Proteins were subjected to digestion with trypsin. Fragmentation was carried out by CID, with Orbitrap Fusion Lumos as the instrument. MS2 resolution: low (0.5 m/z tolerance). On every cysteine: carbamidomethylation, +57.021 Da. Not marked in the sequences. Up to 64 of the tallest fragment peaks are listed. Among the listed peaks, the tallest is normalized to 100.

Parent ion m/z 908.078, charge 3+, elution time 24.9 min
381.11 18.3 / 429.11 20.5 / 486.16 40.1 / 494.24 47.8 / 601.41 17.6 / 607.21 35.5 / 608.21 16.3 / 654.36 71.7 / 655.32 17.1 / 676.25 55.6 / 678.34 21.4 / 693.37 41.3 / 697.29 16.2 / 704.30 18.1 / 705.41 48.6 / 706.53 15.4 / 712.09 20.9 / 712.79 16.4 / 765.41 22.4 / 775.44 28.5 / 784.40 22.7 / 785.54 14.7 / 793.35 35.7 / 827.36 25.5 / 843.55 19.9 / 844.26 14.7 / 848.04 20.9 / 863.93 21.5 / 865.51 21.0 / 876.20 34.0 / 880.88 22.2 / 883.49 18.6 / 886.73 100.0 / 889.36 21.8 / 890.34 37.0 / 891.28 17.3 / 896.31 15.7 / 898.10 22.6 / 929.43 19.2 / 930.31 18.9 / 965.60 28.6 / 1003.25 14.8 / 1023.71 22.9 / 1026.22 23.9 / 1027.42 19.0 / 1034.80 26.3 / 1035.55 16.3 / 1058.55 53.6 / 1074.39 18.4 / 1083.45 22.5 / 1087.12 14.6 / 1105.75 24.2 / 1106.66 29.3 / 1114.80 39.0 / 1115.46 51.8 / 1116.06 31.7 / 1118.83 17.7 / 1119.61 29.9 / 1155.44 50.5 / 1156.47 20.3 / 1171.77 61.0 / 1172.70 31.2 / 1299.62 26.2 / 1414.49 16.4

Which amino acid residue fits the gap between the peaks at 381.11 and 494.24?
That is a gap of 113.13, so it matches leucine or isoleucine (L/I) (residue mass 113.08).

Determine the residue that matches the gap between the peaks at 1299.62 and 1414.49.
The gap equals 114.87 and corresponds to aspartate (D), which has a residue mass of 115.03.

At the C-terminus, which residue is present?
Lysine (K)

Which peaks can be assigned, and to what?
mz,ion
486.16,y4
654.36,y6
929.43,y8
1058.55,y9
1155.44,y10
1299.62,y12
1414.49,y13
965.60,y18^2+
1115.46,y21^2+
1171.77,y22^2+
827.36,y23^3+
865.51,y24^3+
889.36,y25^3+
381.11,b4
494.24,b5
607.21,b6
678.34,b7
793.35,b8
712.79,b14^2+
784.40,b16^2+
1034.80,b20^2+
1083.45,b21^2+
765.41,y7-NH3 or a8
608.21,b6 13C
655.32,y6 13C
1156.47,y10 13C

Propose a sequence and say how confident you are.
GADHLLADAYSGHDGSPEM(ox)QPAPQNK
Match confidence: 0.99